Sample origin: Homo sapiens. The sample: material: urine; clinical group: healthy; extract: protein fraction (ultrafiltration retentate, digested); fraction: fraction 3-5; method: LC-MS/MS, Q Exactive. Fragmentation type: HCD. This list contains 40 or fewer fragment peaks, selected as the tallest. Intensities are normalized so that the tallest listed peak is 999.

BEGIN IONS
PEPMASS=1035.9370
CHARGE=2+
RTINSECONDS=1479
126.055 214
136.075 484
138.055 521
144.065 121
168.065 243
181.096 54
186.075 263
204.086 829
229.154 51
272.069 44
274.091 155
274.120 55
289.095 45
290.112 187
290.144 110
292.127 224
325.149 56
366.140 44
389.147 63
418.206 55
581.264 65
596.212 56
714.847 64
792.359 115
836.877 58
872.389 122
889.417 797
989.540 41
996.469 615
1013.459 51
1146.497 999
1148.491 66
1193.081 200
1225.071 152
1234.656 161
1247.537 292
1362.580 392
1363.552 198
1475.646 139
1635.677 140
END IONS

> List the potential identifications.
GSYQC[Carbamidomethyl]IDTPC[Carbamidomethyl]PPNYQRD
Confidence in the match: 0.99

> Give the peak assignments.
y2: 290.144
y3: 418.206
y4: 581.264
y6: 792.359
y7: 889.417
y9: 1146.497
y10: 1247.537
y11: 1362.580
y12: 1475.646
y13: 1635.677
b5: 596.212
y7-NH3: 872.389
b3-H2O: 290.112
int(C[Carbamidomethyl]I): 274.120
int(QC[Carbamidomethyl]): 289.095
int(YQ): 292.127
int(C[Carbamidomethyl]ID): 389.147
imm. Y: 136.075

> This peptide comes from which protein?
Hemicentin-1 (HMCN1, Q96RW7), residues 5494 to 5510.

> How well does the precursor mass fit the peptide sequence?
Calc. m/z 1035.9358, error +1.1 ppm.

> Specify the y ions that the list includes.
y2, y3, y4, y6, y7, y9, y10, y11, y12 and y13.